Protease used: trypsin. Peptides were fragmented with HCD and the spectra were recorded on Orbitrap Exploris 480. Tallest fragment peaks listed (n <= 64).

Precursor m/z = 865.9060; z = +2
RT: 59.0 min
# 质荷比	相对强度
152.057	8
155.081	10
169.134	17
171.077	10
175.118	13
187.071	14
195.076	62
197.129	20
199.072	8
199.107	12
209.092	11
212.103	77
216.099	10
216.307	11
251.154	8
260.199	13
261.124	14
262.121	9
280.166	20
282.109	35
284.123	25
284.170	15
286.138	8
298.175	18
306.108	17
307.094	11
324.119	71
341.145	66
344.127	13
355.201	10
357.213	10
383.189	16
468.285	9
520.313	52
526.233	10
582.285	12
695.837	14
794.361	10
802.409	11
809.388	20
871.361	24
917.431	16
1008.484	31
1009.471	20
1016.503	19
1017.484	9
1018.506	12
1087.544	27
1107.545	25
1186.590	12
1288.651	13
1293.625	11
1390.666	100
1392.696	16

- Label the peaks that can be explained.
  260.20 [y2+], 520.31 [y4+], 809.39 [y6+], 1008.48 [y8+], 1107.55 [y9+], 1293.63 [y11+], 1390.67 [y12+], 695.84 [y12++], 212.10 [b2+], 341.15 [b3+], 794.36 [b8+], 195.08 [b2-NH3+], 324.12 [b3-NH3+], 155.08 [internal-PG], 187.07 [internal-GE], 261.12 [internal-PY], 284.12 [internal-EPG], 286.14 [internal-GEV], 383.19 [internal-PGEV], 582.29 [internal-PGEVAQ]

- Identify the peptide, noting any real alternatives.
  {"NPEPGEVAQC(+57.02)EPYLK": "secure, 99%"}

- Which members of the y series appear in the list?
  y2, y4, y6, y8, y9, y11 and y12.

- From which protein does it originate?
  Type-4 uracil-DNA glycosylase (Rmet_1397, Q1LNJ6), residues 222 to 236.

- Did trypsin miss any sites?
  None were missed.

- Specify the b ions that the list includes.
  b2, b3 and b8.